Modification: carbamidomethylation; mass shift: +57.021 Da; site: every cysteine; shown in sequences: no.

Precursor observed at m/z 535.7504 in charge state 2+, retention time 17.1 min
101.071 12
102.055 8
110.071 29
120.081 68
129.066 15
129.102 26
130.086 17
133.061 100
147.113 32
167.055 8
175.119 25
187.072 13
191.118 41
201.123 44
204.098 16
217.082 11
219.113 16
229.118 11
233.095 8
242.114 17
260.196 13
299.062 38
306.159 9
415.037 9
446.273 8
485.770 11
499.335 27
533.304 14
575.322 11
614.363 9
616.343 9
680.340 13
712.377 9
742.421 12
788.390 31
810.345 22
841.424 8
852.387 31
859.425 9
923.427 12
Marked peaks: 120.081 immonium F; 191.118 a2; 852.387 y8; 788.390 y8-CH4SO; 175.119 y1; 219.113 b2; 533.304 y5; 680.340 y6; 923.427 y9; 616.343 y6-CH4SO; 859.425 y9-CH4SO; 446.273 y4
Interpretation: FAGDM[+15.9949]STAVR
Probability: 99%
Molecular formula: C44H71N13O16S; Monoisotopic mass: 1069.4862 Da; Precursor error: +0.0 ppm; Backbone bonds with an ion: 6 of 9; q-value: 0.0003; From protein: Conserved protein (Rv3732, O69699); Order not shown by the fragments: G3-D4, T7-V9

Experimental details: Organisms in this study: Homo sapiens and Mycobacterium tuberculosis H37Rv. Conditions of this sample: material: exhaled breath condensate; extract: total protein, trypsin digest. For digestion, trypsin was used. Data acquired on Q Exactive HF-X.